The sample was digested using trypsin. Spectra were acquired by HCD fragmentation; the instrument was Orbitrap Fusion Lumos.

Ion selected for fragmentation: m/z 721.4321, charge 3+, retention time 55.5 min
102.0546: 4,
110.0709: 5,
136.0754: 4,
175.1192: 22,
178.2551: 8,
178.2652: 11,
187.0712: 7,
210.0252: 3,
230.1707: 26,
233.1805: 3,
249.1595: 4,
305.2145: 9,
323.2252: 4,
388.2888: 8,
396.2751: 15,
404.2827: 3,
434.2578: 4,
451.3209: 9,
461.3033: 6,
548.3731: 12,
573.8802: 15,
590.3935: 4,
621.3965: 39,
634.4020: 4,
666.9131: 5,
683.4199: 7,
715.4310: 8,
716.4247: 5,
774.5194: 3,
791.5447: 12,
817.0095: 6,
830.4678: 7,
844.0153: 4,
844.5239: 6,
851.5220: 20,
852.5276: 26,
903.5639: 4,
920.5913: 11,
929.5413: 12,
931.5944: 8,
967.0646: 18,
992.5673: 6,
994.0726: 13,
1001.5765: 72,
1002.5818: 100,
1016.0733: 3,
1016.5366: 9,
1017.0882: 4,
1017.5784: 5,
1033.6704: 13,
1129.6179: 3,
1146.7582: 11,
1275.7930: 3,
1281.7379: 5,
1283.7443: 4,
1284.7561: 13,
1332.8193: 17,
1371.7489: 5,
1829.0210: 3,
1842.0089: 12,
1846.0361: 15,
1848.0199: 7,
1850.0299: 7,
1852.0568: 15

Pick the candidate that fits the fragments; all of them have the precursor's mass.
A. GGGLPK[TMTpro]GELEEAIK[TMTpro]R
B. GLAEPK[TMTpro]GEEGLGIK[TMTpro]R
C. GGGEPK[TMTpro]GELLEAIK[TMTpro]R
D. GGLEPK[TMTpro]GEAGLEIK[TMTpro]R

Answer: C, GGGEPK[TMTpro]GELLEAIK[TMTpro]R. In terms of matched b and y ions, the counts are 5 for A, 1 for B, 15 for C and 2 for D.

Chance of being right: 99%
Peak assignments:
175.12  y1
791.54  y4
396.28  y4++
920.59  y5
1033.67  y6
1146.76  y7
573.88  y7++
1275.79  y8
1332.82  y9
666.91  y9++
931.59  y11++
683.42  y13+++
830.47  b6
1016.54  b8
1129.62  b9
1371.75  b11
590.39  y2-NH3
774.52  y4-NH3
903.56  y5-NH3
715.43  prec-H2O+++
716.42  int. GEPK[TMTpro]
102.05  immonium E
305.21  intact tag